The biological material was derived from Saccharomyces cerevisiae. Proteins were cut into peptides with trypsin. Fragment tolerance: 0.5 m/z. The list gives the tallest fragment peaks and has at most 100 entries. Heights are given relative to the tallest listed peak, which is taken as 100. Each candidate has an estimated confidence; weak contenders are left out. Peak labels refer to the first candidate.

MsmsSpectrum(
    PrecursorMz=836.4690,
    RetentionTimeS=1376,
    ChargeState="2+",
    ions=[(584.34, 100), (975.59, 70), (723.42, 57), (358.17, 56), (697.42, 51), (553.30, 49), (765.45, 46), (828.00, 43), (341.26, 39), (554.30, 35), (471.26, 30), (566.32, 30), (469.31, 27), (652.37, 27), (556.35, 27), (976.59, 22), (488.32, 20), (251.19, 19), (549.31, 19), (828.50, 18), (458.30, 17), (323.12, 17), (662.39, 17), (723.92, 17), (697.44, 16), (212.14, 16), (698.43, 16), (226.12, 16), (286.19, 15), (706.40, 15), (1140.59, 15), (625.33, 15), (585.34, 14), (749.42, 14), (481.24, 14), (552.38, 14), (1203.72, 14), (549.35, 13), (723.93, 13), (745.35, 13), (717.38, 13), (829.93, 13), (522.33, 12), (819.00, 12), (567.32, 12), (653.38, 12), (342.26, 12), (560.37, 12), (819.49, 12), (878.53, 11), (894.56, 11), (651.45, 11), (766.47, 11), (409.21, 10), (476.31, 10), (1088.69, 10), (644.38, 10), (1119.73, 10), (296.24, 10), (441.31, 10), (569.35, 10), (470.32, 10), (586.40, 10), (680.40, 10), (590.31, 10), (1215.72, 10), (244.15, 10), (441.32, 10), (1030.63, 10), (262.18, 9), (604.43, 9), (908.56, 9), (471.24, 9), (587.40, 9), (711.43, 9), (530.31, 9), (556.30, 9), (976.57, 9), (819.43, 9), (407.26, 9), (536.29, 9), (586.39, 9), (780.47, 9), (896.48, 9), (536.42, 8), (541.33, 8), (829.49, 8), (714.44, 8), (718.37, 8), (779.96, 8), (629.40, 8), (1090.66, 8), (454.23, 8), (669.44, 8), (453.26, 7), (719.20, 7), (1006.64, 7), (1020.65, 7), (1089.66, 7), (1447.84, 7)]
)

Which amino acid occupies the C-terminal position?
It is lysine (K).

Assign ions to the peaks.
- 262.18: y2
- 553.30: y5
- 652.37: y6
- 765.45: y7
- 878.53: y8
- 975.59: y9
- 488.32: y9^2
- 1088.69: y10
- 1203.72: y11
- 723.42: y13^2
- 779.96: y14^2
- 341.26: b3
- 469.31: b4
- 584.34: b5
- 697.42: b6
- 1020.65: b9
- 1119.73: b10
- 244.15: y2-H2O
- 536.29: y5-NH3
- 566.32: b5-H2O
- 680.40: b6-NH3
- 441.31: a4
- 556.35: a5
- 669.44: a6
- 470.32: b4 13C
- 585.34: b5 13C
- 653.38: y6 13C
- 766.47: y7 13C
- 976.57: y9 13C
- 1089.66: y10 13C

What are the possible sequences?
LLNQDLPILVYAGDK
Chance of being right: 99%
Also possible: none found